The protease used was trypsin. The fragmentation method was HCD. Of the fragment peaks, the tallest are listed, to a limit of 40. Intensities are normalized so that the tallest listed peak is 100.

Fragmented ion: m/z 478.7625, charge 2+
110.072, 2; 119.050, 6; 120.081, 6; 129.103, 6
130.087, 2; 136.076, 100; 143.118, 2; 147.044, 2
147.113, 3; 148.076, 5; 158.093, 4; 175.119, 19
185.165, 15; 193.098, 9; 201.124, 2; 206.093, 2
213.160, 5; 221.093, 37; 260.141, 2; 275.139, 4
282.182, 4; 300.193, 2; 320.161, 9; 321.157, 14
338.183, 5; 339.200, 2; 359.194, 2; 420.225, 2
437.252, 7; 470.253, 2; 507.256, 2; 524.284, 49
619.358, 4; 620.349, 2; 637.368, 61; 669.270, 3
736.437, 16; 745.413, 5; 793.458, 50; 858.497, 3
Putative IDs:
- YGVLSVYR, confident, 99%
Molecular formula: C45H69N11O12 | Theoretical neutral mass: 955.5127 Da | Observed mass: 955.510 Da | Order not shown by the fragments: none
Ion assignments: Imm-Y (136.076) | y5 (637.368) | y7 (793.458) | y4 (524.284) | b2 (221.093) | y1 (175.119) | y6 (736.437) | internal-VL-CO (185.165) | y2-NH3 (321.157) | b3 (320.161) | a2 (193.098) | y3 (437.252) | internal-VL (213.160) | y2 (338.183) | y5-H2O (619.358) | y1-NH3 (158.093) | internal-VLS-H2O (282.182) | internal-LS (201.124) | precursor-NH3++ (470.253) | y3-NH3 (420.225) | y4-NH3 (507.256) | internal-VLS (300.193)